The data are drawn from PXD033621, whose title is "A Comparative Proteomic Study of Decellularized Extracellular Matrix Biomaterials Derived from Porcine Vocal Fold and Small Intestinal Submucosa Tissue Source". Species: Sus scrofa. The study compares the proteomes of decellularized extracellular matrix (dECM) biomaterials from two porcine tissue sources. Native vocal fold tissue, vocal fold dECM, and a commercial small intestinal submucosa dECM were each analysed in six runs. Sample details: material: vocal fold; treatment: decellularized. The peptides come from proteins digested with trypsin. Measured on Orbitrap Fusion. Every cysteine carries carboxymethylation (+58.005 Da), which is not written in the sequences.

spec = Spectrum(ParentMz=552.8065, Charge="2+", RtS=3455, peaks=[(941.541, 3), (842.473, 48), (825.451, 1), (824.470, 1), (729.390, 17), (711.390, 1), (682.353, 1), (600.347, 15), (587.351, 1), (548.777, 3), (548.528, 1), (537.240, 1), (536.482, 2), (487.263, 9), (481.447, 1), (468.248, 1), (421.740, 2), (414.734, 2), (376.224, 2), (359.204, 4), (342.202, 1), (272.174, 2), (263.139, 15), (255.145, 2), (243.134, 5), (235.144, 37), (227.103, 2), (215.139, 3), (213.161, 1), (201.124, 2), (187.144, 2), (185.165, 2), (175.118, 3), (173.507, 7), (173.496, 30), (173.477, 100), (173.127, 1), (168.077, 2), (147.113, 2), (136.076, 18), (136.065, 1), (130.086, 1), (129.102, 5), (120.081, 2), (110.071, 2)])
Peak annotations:
* 136.08 = Y immonium
* 175.12 = y1
* 185.17 = internal-VL-28
* 213.16 = internal-VL
* 215.14 = internal-LE-28
* 235.14 = a2
* 243.13 = internal-LE
* 255.15 = y2-17
* 263.14 = b2
* 272.17 = y2
* 342.20 = internal-VLE
* 359.20 = y3
* 376.22 = b3
* 421.74 = y7(2+)
* 487.26 = y4
* 600.35 = y5
* 729.39 = y6
* 824.47 = y7-18
* 825.45 = y7-17
* 842.47 = y7
* 941.54 = y8
Ranked matches:
1. YVLELQSPR	very strong
Mods: none
Theoretical neutral mass: 1103.5975 Da
Explained intensity: 53%
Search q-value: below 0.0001
From protein: PDZ and LIM domain 7 (PDLIM7, A0A287B9H3)
Location: 336-344
Measured neutral mass: 1103.598 Da
Residues the ladder does not order: none